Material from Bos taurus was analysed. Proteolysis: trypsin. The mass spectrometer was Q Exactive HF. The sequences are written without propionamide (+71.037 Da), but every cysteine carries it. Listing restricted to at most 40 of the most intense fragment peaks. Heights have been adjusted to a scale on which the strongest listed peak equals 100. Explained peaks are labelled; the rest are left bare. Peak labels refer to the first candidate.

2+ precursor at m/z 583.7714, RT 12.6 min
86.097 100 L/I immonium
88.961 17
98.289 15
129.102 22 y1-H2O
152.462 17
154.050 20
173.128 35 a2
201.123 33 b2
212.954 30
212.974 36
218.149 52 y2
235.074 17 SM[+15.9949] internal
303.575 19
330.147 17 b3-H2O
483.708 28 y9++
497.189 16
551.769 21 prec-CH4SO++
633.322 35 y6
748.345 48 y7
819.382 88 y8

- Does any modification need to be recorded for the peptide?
  Yes, the following: oxidation on M3.

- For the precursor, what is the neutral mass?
  Neutral mass = 2 × (m/z − 1.00728) = 1165.528 Da.

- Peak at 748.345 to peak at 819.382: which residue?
  That is a gap of 71.037, so it matches alanine (A) (residue mass 71.037).

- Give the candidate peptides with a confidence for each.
  LSM[+15.9949]ADSQAEAK
ID confidence: 0.99

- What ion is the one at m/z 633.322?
  m/z 633.322 is identified as y6, representing the last 6 residues (SQAEAK), charge 1+.